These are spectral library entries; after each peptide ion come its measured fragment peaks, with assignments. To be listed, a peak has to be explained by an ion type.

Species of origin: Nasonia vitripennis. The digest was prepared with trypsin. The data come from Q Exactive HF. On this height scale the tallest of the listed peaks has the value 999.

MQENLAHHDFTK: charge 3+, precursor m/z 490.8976
(104.053, 478) = Imm-M
(110.071, 344) = Imm-H
(120.081, 177) = Imm-F
(129.102, 999) = y1-18
(130.086, 234) = y1-17
(147.112, 433) = y1
(248.160, 145) = y2
(260.105, 120) = b2
(597.289, 124) = y10-18^2+
(597.783, 125) = y10-17^2+
(606.289, 71) = y10^2+
(647.313, 181) = y5
(661.317, 76) = y11-18^2+
(661.812, 242) = y11-17^2+
(784.369, 157) = y6
(855.408, 122) = y7
Confidence in the match: very strong

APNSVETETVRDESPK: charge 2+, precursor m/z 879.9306
(129.102, 962) = y1-18
(147.112, 188) = y1
(169.097, 161) = b2
(244.166, 607) = y2
(299.134, 143) = internal PNS
(331.197, 156) = y3
(451.233, 340) = b5-18
(460.238, 163) = y4
(844.416, 546) = y15^2+
(870.922, 999) = prec-18^2+
(1161.578, 402) = y10
(1299.616, 162) = b12
(1428.654, 168) = b13
(1515.690, 432) = b14
Confidence in the match: very strong

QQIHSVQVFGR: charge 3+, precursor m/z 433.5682
(101.071, 500) = a1
(110.071, 459) = Imm-H
(120.081, 847) = Imm-F
(175.118, 544) = y1
(232.140, 382) = y2
(240.097, 202) = b2-17
(245.132, 203) = b4-18^2+
(288.647, 296) = b5-18^2+
(379.208, 999) = y3
(402.209, 167) = b7-18^2+
(478.277, 991) = y4
(490.240, 191) = b4-17
(577.270, 283) = b5-17
(589.310, 378) = y5-17
(606.336, 716) = y5
(676.334, 232) = b6-17
(792.432, 239) = y7
Confidence in the match: strong

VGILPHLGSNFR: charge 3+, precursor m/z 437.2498
(110.071, 187) = Imm-H
(120.081, 478) = Imm-F
(129.102, 225) = a2
(143.118, 220) = internal GI-28
(157.097, 183) = b2
(171.113, 225) = internal GI
(175.119, 182) = y1
(207.124, 109) = internal PH-28
(235.118, 606) = internal PH
(251.149, 83) = internal HL
(284.195, 82) = internal GIL
(348.203, 122) = internal LPH
(415.716, 734) = y7^2+
(455.237, 93) = y8-18^2+
(464.242, 999) = y8^2+
(520.782, 87) = y9^2+
(580.282, 679) = y5
(605.835, 158) = y11^2+
(693.366, 812) = y6
(830.424, 219) = y7
(927.477, 768) = y8
Confidence in the match: very strong